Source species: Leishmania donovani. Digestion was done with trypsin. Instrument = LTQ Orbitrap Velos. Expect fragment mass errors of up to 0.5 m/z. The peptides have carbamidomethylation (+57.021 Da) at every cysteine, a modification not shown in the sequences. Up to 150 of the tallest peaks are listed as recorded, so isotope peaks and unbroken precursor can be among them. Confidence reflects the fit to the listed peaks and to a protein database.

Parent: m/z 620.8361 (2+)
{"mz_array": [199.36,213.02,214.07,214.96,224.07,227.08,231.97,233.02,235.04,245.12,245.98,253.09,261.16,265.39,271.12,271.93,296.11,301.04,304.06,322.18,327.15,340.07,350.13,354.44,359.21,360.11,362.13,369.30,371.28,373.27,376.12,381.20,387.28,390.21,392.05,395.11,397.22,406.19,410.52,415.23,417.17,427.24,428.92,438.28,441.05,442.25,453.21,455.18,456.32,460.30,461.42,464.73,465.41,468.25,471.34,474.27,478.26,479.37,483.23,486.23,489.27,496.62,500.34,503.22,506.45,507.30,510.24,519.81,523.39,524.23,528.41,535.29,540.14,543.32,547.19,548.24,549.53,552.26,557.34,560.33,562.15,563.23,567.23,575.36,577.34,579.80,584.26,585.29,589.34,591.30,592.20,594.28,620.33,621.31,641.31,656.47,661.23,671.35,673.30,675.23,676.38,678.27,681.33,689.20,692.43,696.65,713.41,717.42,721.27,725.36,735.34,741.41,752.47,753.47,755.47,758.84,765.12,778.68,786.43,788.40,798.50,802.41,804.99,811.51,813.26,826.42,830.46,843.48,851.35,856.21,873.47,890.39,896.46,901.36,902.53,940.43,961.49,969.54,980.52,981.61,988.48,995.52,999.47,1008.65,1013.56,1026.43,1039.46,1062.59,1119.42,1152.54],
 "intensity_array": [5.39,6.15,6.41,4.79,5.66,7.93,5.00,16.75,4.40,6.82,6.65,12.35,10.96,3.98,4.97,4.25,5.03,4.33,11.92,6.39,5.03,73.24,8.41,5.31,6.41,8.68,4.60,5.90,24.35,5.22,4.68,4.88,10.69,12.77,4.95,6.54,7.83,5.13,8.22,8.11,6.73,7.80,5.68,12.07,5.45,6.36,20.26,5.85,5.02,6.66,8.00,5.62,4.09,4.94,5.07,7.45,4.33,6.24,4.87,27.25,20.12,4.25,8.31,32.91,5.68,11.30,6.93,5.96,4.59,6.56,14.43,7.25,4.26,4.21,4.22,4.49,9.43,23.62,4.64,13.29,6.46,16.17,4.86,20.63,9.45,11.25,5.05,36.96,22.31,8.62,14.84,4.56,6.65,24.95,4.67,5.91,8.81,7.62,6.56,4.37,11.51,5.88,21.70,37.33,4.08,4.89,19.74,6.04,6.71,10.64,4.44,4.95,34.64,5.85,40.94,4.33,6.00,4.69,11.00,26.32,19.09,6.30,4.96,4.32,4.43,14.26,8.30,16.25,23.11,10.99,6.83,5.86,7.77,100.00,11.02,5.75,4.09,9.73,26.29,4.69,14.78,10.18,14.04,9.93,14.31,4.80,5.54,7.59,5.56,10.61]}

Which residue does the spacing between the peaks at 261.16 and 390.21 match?
Spacing 129.05 -> glutamate (E), residue mass 129.04.

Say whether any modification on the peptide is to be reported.
No, none to report.

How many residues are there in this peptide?
11 residues.

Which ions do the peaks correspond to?
235.04	y(2)-H2O
253.09	y(2)
261.16	b(2)
340.07	y(3)
362.13	a(3)
390.21	b(3)
453.21	y(4)
489.27	b(4)
552.26	y(5)
560.33	b(5)
671.35	b(6)-H2O
681.33	y(6)
689.20	b(6)
752.47	y(7)
753.47	y(7) isotope
788.40	b(7)
851.35	y(8)
901.36	b(8)
902.53	b(8) isotope
980.52	y(9)
981.61	y(9) isotope
988.48	b(9)

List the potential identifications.
- LFEVAEVISPH 0.99

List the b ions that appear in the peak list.
b2, b3, b4, b5, b6, b7, b8 and b9.